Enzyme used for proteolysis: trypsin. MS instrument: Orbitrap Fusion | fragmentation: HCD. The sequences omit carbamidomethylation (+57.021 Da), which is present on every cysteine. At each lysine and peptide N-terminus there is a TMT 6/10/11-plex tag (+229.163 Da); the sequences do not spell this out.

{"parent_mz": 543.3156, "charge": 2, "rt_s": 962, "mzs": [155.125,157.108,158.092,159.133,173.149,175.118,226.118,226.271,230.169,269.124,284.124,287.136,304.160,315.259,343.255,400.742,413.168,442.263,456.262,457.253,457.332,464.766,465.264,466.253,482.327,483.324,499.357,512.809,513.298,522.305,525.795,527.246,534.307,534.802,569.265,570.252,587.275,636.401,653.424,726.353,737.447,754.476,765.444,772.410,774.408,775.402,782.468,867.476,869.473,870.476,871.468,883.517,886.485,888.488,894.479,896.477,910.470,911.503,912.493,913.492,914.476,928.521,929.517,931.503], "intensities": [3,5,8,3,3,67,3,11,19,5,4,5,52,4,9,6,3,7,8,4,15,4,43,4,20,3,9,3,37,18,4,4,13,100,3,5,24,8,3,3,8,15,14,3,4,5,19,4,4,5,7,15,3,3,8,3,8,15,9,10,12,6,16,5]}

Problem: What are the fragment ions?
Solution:
y_1+	175.118
y_2+	304.160
y_5+	587.275
b_1+	343.255
b_2+	499.357
b_4+	653.424
b_5+	782.468
b_6+	911.503
b_6++	456.262
y_1-H2O+	157.108
y_1-NH3+	158.092
y_2-NH3+	287.136
y_5-H2O+	569.265
y_5-NH3+	570.252
y_6-NH3+	726.353
b_2-NH3+	482.327
b_4-NH3+	636.401
b_5-NH3+	765.444
b_6-NH3+	894.479
a_1+	315.259
a_5+	754.476
a_6+	883.517
precursor-H2O++	534.307
precursor-NH3++	534.802
internal PGE	284.124
internal PGEE	413.168
intact tag	230.169

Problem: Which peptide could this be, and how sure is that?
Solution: LRPGEER, probability 0.90

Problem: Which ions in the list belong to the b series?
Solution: b1, b2, b4, b5 and b6.

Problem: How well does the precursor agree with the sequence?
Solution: The mass error is -2.3 ppm, as the calculated m/z is 543.3169.

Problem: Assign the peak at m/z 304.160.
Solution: Peak m/z 304.160 -> y_2+: the last 2 residues (ER), charge 1+.

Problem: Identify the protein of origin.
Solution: Integrin beta-4 (ITGB4, P16144), residues 110 to 116.